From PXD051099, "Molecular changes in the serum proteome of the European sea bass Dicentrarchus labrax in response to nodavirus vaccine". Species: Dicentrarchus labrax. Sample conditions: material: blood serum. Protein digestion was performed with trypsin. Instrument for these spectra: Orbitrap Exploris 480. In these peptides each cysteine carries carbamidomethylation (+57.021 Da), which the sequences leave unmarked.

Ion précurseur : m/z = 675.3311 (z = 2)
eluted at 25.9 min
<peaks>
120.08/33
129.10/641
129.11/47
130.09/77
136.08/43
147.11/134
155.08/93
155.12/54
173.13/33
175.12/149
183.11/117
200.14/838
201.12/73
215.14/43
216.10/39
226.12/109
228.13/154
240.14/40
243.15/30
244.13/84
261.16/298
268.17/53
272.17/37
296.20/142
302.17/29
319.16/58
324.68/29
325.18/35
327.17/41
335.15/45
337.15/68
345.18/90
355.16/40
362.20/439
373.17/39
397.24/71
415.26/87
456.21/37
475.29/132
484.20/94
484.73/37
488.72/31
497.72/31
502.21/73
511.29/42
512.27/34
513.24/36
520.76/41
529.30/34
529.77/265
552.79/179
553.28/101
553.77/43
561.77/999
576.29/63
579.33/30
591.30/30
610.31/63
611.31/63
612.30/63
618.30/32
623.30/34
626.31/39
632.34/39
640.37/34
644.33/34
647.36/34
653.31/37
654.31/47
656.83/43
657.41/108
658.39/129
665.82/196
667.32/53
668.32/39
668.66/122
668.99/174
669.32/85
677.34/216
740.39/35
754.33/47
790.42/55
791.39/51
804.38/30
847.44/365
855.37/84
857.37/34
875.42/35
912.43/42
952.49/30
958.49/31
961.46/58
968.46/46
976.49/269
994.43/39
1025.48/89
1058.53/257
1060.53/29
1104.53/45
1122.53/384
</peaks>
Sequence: NLPGLTM[+15.9949]CKGDK
Confidence: 0.99
Modifications: oxidation on M7
Calculated monoisotopic mass: 1348.6479 Da
Mass error: -0.2 ppm
Explained intensity: 42%
Bond coverage: 8 of 11
Protein's organism: Dicentrarchus labrax
Precursor neutral mass: 1348.648 Da
Residues the ladder does not order: M7-K9, G10-D11
Fragment assignments:
* 561.77 = y(10)^2+
* 200.14 = a(2)
* 129.10 = y(1)-H2O
* 1122.53 = y(10)
* 529.77 = y(10)-CH4SO^2+
* 1058.53 = y(10)-CH4SO
* 228.13 = b(2)
* 147.11 = y(1)
* 1025.48 = y(9)
* 855.37 = y(7)
* 244.13 = y(2)-H2O
* 130.09 = y(1)-NH3
* 319.16 = y(3)
* 268.17 = internal-LPG
* 754.33 = y(6)
* 968.46 = y(8)
* 1104.53 = y(10)-H2O
* 484.73 = y(8)^2+
* 513.24 = y(9)^2+
* 325.18 = b(3)
* 618.30 = y(11)^2+